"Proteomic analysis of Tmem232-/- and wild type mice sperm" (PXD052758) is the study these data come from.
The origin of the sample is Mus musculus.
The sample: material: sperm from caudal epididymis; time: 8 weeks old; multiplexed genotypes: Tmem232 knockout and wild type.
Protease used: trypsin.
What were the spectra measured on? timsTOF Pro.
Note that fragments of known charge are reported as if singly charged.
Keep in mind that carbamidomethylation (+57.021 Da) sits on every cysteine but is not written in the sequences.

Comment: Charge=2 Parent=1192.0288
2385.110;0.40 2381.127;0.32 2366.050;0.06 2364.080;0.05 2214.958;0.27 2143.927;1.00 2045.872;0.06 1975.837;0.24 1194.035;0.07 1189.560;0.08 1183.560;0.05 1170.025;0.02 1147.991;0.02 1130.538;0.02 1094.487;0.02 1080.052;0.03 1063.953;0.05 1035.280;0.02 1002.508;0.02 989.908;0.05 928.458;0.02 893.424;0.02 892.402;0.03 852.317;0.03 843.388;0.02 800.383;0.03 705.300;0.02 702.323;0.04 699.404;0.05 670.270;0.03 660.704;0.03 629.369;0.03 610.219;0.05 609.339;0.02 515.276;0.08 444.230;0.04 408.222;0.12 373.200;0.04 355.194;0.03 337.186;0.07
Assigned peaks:
* 515.276 = y_5
* 699.404 = y_7
* 1975.837 = y_17
* 2143.927 = y_19
* 2214.958 = y_20
* 337.186 = b_4
* 408.222 = b_5
* 892.402 = b_9
* 355.194 = y_3-H2O
* 1063.953 = y_19-NH3^2
Peptide: (+26.02)-AAAPAPEEEMDECEQALAAEPK
Certainty: 40%
Observed mass: 2382.043 Da